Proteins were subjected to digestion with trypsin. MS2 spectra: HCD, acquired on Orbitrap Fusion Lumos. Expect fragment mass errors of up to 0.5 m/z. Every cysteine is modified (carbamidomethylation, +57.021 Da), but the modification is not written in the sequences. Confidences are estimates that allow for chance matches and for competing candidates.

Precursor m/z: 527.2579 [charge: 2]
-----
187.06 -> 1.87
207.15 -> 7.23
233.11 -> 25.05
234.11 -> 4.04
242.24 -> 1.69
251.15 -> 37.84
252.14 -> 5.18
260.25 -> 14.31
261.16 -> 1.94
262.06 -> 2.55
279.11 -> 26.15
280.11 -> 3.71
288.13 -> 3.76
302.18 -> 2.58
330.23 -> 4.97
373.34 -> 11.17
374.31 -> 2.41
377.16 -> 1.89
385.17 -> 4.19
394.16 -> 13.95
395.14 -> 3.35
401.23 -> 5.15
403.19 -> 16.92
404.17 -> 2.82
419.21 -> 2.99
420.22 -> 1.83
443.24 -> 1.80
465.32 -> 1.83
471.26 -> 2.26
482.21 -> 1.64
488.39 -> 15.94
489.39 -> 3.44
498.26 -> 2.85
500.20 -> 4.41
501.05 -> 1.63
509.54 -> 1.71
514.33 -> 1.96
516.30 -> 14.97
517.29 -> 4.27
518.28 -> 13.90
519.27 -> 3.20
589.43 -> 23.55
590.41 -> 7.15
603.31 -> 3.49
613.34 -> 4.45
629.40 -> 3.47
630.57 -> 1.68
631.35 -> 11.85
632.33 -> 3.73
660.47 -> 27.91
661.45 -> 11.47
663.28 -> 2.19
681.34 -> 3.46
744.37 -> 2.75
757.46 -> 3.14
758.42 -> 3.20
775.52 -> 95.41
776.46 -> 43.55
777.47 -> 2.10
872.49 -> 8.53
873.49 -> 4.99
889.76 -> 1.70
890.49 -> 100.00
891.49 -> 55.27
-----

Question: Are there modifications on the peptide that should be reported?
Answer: No reportable modification.

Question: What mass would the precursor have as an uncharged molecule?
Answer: 1052.501 Da = 2 × (m/z − 1.00728).

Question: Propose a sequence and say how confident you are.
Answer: YDDATDIIK - 99%

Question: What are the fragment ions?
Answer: 890.49 y8, 775.52 y7, 891.49 y8 isotope, 776.46 y7 isotope, 251.15 a2, 660.47 y6, 279.11 b2, 589.43 y5, 488.39 y4, 260.25 y2, 394.16 b3, 518.28 prec-H2O++, 661.45 y6 isotope, 373.34 y3, 872.49 y8-H2O, 590.41 y5 isotope, 681.34 b6, 489.39 y4 isotope, 395.14 b3 isotope, 758.42 y7-NH3, 757.46 y7-H2O, 374.31 y3 isotope, 471.26 y4-NH3, 663.28 b6-H2O, 242.24 y2-H2O

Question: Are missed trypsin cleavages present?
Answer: No.

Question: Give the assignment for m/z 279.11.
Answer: Peak at m/z 279.11, assigned b2: the first 2 residues (YD), charge 1+.

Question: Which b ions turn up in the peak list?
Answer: b2, b3 and b6.